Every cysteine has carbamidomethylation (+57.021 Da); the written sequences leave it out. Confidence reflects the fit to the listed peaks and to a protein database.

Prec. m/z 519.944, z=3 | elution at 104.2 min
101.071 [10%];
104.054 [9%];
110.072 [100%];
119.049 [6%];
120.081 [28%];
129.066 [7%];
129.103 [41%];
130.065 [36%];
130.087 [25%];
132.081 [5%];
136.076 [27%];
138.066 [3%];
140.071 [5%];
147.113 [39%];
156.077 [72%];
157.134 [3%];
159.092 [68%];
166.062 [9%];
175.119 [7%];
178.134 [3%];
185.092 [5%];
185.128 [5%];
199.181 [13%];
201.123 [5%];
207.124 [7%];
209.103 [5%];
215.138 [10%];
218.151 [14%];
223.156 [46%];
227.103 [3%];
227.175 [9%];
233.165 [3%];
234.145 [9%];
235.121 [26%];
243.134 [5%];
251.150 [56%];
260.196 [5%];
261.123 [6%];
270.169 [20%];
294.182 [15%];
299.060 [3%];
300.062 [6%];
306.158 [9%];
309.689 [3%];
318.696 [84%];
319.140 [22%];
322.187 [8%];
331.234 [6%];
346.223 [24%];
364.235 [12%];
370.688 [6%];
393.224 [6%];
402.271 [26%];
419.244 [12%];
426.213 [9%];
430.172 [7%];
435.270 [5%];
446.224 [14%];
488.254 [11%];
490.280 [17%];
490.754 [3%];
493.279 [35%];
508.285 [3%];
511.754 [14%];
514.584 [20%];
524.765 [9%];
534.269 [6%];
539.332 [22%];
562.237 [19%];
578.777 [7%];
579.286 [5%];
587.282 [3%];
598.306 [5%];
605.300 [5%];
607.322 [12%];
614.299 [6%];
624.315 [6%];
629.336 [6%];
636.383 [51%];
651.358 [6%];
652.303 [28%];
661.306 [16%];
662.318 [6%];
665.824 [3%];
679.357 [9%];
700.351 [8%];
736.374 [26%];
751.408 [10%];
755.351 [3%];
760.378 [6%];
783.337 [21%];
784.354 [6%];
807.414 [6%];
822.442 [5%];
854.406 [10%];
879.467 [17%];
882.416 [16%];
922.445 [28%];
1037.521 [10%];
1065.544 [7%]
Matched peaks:
y1 +K	147.113
y2 +A	218.151
y3 +L	331.234
y4 +A	402.271
y5 +H	539.332
y5 2+	270.169
y6 +P	636.383
y6 2+	318.696
y7 +D	751.408
y8 +A	822.442
y9 +G	879.467
y10 +W	1065.544
b2 +HL	251.150
b3 +L	364.235
b4 +E	493.279
b5 +W	679.357
b6 +G	736.374
b7 +A	807.414
b8 +D	922.445
b10 2+ +PH	578.777
b11 2+ +A	614.299
y1-H2O	129.103
y1-NH3	130.087
y2-NH3	201.123
y10-NH3 2+	524.765
b3-H2O	346.223
b11-H2O 2+	605.300
a2	223.156
a5	651.358
int GA-CO	101.071
int GA	129.066
int AL-CO	157.134
int AL	185.128
int LL-CO	199.181
int PH-CO	207.124
int HA	209.103
int LE-CO	215.138
int LL	227.175
int PH	235.121
int LE	243.134
int PHA	306.158
int HAL	322.187
int HALA	393.224
int WGAD	430.172
int PHALA	490.280
Imm-H	110.072
Imm-W	159.092
Possible sequences:
1) HLLEWGADPHALAK 99%
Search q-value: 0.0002
Measured neutral mass: 1556.810 Da
Residues whose order the peaks leave open: H1-L2

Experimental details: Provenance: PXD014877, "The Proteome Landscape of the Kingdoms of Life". Sample details: organism: Gallus gallus; fraction: high-pH fraction 7. Protein cleavage by trypsin. Spectra were acquired by HCD fragmentation; the instrument was Q Exactive.